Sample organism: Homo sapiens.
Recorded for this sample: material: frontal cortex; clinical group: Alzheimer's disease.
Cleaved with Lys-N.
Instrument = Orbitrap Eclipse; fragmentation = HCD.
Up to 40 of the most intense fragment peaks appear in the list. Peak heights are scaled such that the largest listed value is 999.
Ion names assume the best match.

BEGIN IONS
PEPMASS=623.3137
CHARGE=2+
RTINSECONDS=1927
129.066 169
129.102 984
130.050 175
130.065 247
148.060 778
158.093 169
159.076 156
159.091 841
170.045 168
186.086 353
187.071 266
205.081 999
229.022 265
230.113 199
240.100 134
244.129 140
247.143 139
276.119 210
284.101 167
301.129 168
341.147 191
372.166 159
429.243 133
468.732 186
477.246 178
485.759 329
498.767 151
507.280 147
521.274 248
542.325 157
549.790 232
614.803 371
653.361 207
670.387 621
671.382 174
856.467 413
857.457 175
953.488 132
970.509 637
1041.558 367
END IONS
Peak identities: 129.07: int(AG), 130.05: y1-H2O+, 148.06: y1+, 158.09: int(NA-CO), 159.09: imm(W), 186.09: int(NA), 187.07: y2-H2O+, 205.08: y2+, 276.12: y3+, 301.13: int(WN), 372.17: int(WNA), 429.24: b4+, 477.25: b8-NH3++, 485.76: b8++, 521.27: b9++, 542.33: b5+, 549.79: b10++, 614.80: precursor-NH3++, 653.36: b6-NH3+, 670.39: b6+, 856.47: b7+, 953.49: b8-NH3+, 970.51: b8+, 1041.56: b9+
Suggested sequence: KKGDLQWNAGE, 0.99
Mods: none
Molecular formula: C54H84N16O18
Calculated monoisotopic mass: 1244.6149 Da
Error: -1.7 ppm
Share of listed intensity explained: 70%
Cleavages seen: 7 of 10
Organism: Homo sapiens
Observed mass: 1244.613 Da